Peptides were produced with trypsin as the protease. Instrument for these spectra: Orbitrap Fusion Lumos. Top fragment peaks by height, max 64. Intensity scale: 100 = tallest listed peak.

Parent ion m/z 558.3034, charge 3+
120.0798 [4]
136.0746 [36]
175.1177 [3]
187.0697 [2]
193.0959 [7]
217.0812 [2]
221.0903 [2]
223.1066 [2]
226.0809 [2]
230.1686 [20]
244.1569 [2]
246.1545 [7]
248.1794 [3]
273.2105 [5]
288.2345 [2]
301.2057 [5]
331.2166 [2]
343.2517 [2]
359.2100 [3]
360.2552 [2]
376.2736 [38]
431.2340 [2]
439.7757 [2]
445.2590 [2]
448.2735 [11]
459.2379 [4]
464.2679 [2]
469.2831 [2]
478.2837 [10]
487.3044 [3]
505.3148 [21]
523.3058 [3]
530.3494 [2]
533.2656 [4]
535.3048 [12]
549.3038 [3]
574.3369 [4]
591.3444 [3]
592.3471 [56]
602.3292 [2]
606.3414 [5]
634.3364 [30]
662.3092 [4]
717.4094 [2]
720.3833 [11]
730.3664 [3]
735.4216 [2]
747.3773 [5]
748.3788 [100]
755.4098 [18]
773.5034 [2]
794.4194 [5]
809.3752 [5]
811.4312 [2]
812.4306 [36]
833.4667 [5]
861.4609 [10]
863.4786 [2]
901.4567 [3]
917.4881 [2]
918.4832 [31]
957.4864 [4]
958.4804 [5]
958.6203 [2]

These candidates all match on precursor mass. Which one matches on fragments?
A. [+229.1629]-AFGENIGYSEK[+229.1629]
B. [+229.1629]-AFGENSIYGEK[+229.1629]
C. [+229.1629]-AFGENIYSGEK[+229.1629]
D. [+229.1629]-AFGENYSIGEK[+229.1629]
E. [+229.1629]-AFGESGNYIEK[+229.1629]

Result: A, [+229.1629]-AFGENIGYSEK[+229.1629].

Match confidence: almost certain
Ion assignments: 376.2736: y1; 505.3148: y2; 592.3471: y3; 755.4098: y4; 812.4306: y5; 301.2057: b1; 448.2735: b2; 634.3364: b4; 748.3788: b5; 861.4609: b6; 918.4832: b7; 487.3044: y2-H2O; 244.1569: y2-H2O^2+; 574.3369: y3-H2O; 794.4194: y5-H2O; 730.3664: b5-H2O; 901.4567: b7-NH3; 273.2105: a1; 606.3414: a4; 720.3833: a5; 833.4667: a6; 187.0697: internal GE; 193.0959: internal GY-CO; 217.0812: internal SE; 221.0903: internal GY; 120.0798: F immonium; 136.0746: Y immonium; 230.1686: whole tag